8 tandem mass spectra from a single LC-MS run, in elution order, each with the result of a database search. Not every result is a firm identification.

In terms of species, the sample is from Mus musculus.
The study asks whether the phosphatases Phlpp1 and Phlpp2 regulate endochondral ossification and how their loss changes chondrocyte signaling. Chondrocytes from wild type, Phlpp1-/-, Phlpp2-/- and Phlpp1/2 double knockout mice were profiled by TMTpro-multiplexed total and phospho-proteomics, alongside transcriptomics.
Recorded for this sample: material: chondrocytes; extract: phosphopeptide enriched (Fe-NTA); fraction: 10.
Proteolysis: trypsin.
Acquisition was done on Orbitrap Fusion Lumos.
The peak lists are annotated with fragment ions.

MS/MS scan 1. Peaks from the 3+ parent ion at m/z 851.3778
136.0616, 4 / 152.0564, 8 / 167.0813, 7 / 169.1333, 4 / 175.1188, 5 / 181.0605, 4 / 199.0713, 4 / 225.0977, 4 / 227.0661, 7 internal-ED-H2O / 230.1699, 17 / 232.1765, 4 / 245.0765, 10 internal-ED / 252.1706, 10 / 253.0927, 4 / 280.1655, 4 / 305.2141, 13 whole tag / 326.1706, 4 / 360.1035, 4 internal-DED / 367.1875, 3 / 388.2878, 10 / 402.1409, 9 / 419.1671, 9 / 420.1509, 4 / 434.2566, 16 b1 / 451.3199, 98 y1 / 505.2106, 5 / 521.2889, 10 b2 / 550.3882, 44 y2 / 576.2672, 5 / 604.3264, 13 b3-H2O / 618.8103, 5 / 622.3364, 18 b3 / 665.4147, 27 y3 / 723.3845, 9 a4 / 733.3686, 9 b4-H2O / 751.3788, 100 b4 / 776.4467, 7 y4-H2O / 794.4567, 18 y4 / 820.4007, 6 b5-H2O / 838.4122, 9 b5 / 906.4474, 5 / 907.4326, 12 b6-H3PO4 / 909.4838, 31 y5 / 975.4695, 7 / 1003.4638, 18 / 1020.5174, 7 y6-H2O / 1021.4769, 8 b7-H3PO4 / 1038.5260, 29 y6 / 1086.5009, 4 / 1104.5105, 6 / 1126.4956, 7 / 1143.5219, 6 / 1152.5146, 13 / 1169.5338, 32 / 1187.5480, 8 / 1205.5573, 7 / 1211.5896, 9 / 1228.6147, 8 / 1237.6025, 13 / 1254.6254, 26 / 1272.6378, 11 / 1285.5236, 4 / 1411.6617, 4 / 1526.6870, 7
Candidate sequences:
#1 [+304.2071]-ESTESS[+79.9663]NT[+79.9663]TIEDEDVK[+304.2071] 50%
#2 [+304.2071]-ESTESS[+79.9663]NTT[+79.9663]IEDEDVK[+304.2071] 35%
#3 [+304.2071]-ESTESSNT[+79.9663]T[+79.9663]IEDEDVK[+304.2071] 10%
Too few site-determining ions to place the modification firmly.
From protein: Calcium/calmodulin-dependent protein kinase type II subunit delta (Camk2d, Q6PHZ2)

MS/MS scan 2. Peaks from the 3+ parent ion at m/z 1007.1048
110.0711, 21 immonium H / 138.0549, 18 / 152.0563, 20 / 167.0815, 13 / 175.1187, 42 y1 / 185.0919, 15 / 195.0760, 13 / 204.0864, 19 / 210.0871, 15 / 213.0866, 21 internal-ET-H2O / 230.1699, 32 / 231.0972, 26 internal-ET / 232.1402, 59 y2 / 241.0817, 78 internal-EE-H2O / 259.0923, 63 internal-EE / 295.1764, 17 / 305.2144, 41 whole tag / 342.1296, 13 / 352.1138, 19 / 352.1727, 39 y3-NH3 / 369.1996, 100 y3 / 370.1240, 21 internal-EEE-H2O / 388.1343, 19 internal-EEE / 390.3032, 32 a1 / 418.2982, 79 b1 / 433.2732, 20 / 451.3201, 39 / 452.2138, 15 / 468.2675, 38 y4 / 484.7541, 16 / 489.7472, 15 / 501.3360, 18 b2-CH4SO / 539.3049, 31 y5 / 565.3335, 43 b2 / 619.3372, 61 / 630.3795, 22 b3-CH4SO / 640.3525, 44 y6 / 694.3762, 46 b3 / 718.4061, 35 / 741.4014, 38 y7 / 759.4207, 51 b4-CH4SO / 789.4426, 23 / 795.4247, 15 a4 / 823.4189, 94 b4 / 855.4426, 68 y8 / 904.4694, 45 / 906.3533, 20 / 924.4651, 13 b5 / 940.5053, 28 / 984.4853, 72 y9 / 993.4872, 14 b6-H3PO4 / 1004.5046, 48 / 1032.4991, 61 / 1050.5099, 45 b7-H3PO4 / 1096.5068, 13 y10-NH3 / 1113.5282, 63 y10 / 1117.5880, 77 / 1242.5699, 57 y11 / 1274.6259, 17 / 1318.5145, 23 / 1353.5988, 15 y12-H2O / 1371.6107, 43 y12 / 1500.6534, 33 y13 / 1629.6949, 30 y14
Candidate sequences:
#1 [+304.2071]-IM[+15.9949]EETS[+79.9663]GIEEEEEEENTTAVHGR 98%
Mods: a TMTpro tag on the N-terminus, oxidation on M2 and phosphorylation on S6
Backbone bonds with an ion: 19 of 22
From protein: Bromodomain adjacent to zinc finger domain protein 2A (Baz2a, Q91YE5)

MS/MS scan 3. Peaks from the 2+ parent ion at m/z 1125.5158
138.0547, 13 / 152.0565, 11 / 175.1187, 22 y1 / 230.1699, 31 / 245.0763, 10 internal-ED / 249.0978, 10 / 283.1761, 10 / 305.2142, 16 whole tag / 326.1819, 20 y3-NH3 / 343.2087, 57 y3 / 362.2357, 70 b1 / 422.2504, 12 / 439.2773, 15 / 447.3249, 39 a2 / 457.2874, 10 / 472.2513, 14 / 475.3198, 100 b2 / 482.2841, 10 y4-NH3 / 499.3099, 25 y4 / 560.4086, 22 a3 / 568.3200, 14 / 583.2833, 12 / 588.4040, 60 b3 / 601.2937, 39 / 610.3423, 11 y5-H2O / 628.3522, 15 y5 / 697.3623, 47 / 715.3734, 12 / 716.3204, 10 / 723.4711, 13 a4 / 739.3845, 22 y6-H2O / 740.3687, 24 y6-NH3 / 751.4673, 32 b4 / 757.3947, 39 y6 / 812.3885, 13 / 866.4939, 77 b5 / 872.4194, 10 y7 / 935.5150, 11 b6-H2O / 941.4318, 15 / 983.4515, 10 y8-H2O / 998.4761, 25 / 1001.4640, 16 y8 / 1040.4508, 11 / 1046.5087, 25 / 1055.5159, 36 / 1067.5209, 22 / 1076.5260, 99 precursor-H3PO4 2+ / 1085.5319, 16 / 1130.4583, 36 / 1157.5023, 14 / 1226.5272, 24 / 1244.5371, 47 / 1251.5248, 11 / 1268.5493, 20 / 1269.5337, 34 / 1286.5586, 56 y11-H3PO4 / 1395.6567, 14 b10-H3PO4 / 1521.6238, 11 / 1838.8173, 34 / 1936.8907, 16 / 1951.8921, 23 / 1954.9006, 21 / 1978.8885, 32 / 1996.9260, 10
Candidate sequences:
#1 [+304.2071]-GLLYDSS[+79.9663]EEDEERPAR 50%
#2 [+304.2071]-GLLYDS[+79.9663]SEEDEERPAR 45%
Too few site-determining ions to place the modification firmly.
From protein: DNA replication licensing factor MCM2 (Mcm2, P97310)

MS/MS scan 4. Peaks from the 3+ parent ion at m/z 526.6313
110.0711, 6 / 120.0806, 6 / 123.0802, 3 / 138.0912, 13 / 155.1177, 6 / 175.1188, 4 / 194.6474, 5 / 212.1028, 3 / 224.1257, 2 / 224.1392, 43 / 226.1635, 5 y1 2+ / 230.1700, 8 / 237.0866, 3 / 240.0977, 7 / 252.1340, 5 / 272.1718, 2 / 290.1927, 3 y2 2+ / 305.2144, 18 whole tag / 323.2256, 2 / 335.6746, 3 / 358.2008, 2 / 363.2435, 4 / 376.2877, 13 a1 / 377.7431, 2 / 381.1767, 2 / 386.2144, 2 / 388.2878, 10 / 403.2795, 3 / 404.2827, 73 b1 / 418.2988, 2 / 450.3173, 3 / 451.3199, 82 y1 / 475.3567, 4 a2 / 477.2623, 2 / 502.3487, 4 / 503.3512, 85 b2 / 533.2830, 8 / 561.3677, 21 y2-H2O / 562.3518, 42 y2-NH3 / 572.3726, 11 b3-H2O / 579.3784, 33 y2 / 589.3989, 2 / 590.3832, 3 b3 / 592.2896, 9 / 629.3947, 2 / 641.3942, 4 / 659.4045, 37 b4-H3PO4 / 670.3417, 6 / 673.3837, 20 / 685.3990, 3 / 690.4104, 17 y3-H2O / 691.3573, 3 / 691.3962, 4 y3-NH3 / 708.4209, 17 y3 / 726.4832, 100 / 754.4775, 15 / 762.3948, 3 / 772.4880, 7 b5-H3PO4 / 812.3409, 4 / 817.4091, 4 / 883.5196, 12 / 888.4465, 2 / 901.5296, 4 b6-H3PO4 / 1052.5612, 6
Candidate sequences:
#1 [+304.2071]-VVSS[+79.9663]IEQK[+304.2071] 70%
#2 [+304.2071]-VVS[+79.9663]SIEQK[+304.2071] 25%
Too few site-determining ions to place the modification firmly.

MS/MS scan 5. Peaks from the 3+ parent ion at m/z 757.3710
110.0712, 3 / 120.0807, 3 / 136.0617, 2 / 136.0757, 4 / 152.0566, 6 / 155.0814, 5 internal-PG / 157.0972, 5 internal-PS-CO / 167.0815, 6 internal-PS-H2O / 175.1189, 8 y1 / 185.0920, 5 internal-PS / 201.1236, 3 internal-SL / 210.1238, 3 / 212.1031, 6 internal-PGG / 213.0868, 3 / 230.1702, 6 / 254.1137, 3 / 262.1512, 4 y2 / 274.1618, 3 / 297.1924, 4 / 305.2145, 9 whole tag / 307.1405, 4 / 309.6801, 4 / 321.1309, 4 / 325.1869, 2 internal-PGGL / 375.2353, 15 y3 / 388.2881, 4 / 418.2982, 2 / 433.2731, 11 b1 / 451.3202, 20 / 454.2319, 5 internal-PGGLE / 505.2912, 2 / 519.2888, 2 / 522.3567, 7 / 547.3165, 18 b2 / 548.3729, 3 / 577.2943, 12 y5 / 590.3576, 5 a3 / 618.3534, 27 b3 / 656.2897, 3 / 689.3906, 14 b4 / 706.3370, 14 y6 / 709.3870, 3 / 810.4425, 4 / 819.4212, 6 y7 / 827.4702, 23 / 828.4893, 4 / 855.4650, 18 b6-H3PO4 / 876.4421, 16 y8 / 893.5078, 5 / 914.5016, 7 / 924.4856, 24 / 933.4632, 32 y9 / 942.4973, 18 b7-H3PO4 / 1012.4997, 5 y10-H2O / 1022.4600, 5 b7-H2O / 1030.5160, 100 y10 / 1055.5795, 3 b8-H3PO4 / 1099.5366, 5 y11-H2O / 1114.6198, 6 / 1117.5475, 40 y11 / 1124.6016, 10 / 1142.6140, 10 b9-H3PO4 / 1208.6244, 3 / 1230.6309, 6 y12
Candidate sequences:
#1 [+304.2071]-QNAAS[+79.9663]PSLSPGGLESDLSR 98%
Mods: a TMTpro tag on the N-terminus and phosphorylation on S5
Backbone bonds with an ion: 15 of 18
From protein: Rho GTPase-activating protein 27 (Arhgap27, A2AB59)

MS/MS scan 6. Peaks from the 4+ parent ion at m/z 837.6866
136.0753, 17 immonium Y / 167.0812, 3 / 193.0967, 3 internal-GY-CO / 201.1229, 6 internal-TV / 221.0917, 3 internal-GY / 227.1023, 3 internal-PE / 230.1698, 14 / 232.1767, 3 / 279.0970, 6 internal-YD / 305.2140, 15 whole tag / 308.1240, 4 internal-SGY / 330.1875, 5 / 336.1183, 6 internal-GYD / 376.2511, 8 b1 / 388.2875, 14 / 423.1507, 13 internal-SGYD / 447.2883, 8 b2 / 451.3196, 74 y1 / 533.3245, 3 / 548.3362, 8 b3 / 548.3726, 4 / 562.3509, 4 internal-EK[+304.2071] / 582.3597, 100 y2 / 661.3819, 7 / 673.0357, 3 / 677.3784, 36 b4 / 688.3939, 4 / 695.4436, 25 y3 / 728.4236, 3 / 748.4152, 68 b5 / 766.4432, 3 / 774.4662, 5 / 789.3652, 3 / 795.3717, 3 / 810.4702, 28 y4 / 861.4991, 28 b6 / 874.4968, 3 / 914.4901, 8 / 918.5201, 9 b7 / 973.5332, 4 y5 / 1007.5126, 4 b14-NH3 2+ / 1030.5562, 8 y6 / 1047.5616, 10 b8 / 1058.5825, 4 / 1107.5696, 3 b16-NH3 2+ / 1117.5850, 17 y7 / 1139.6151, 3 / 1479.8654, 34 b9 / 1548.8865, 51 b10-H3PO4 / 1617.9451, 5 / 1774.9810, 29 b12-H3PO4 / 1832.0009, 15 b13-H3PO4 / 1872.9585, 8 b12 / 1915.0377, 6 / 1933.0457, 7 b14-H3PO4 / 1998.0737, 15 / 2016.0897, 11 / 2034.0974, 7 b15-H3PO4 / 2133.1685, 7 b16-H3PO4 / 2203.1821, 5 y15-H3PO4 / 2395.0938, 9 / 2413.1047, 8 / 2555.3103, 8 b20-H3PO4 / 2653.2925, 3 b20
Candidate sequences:
#1 [+304.2071]-AATEALGEK[+304.2071]S[+79.9663]PEGTTVSGYDIMK[+304.2071] 98%
Mods: a TMTpro tag on the N-terminus, a TMTpro tag on K9, phosphorylation on S10 and a TMTpro tag on K23
Backbone bonds with an ion: 17 of 22
From protein: Myosin phosphatase Rho-interacting protein (Mprip, P97434)

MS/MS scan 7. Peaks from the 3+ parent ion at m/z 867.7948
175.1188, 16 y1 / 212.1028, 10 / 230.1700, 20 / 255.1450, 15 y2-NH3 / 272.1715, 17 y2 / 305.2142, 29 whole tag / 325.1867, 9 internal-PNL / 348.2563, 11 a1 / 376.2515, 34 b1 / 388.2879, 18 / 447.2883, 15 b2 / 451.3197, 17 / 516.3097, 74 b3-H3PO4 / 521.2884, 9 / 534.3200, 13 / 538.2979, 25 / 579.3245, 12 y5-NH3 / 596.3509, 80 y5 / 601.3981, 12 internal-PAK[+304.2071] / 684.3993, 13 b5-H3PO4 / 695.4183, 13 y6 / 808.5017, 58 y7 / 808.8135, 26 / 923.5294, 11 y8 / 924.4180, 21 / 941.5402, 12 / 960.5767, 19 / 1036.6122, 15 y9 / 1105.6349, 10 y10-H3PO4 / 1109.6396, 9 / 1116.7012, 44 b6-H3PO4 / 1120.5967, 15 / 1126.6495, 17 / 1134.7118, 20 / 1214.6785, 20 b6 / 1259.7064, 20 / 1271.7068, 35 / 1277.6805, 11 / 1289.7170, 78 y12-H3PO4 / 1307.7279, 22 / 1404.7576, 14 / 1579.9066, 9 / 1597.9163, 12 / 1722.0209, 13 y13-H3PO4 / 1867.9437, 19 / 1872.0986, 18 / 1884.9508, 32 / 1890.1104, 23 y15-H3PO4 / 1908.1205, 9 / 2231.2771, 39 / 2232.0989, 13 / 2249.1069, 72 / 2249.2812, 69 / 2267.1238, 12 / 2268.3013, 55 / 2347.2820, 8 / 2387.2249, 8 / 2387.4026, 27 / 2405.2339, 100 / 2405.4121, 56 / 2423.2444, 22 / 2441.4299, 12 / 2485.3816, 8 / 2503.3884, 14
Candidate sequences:
#1 [+304.2071]-AAS[+79.9663]PAK[+304.2071]PSS[+79.9663]LDLVPNLPR 85%
#2 [+304.2071]-AAS[+79.9663]PAK[+304.2071]PS[+79.9663]SLDLVPNLPR 10%
Too few site-determining ions to place the modification firmly.
Mods: a TMTpro tag on the N-terminus, phosphorylation on S3, a TMTpro tag on K6 and phosphorylation on S9
Backbone bonds with an ion: 10 of 17
From protein: Synaptopodin (Synpo, Q8CC35)

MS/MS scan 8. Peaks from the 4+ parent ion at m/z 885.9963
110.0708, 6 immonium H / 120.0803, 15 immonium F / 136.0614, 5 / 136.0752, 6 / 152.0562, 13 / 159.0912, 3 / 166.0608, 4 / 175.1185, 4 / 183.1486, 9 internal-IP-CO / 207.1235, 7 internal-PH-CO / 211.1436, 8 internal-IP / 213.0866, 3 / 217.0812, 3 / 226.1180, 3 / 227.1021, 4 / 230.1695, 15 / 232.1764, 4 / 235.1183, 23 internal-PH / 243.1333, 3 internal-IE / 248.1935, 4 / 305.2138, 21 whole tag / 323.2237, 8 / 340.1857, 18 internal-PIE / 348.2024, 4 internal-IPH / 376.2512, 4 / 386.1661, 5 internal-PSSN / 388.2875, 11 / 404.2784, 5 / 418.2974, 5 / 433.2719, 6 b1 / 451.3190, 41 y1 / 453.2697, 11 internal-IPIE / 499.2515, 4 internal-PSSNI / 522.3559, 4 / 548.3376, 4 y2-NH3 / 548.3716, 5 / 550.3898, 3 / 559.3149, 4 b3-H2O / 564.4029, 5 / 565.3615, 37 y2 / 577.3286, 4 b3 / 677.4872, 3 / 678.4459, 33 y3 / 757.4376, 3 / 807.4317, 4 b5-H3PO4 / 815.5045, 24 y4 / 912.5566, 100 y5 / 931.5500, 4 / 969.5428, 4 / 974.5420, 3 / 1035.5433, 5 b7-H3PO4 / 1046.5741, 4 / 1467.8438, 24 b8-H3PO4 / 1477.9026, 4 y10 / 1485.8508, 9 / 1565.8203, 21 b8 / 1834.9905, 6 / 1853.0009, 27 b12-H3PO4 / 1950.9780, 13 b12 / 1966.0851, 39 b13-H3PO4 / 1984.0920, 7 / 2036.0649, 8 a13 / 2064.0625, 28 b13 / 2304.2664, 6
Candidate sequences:
#1 [+304.2071]-QGSFT[+79.9663]IDK[+304.2071]PSSNIPIELIPHINK[+304.2071] 60%
#2 [+304.2071]-QGS[+79.9663]FTIDK[+304.2071]PSSNIPIELIPHINK[+304.2071] 30%
#3 [+304.2071]-QGSFTIDK[+304.2071]PS[+79.9663]SNIPIELIPHINK[+304.2071] 5%
Too few site-determining ions to place the modification firmly.
From protein: Centrosomal protein of 170 kDa (Cep170, Q6A065)